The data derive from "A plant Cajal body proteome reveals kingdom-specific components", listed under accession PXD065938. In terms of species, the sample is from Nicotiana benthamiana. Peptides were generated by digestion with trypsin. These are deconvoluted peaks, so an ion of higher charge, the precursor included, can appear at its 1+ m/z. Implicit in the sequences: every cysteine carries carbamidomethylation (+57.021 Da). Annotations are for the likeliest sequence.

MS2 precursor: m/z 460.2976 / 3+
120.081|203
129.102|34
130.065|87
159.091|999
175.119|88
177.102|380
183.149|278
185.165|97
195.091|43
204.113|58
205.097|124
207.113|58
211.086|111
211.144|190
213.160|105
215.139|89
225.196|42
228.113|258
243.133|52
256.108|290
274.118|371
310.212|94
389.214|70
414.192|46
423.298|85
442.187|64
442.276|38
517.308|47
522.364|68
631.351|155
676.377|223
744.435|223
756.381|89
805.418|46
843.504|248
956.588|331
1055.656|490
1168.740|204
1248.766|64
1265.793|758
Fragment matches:
- 175.119: y1
- 183.149: a2
- 185.165: int IV-28
- 211.144: b2
- 213.160: int IV
- 310.212: int PIV
- 389.214: y3
- 423.298: b4
- 517.308: y4
- 522.364: int PIVLV
- 631.351: y5
- 744.435: y6
- 843.504: y7
- 956.588: y8
- 1055.656: y9
- 1168.740: y10
- 1248.766: y11-17
- 1265.793: y11
Ranked matches: {"IPIVLVINKVDR": "firm"}
Modifications: none
Elemental formula: C64H115N17O16
Calculated monoisotopic mass: 1377.8708 Da
Precursor mass error: +0.1 ppm
Matched intensity: 49%
Cleavages seen: 10 of 11
Observed mass: 1377.871 Da
Order not fixed by the main ion series: V10-D11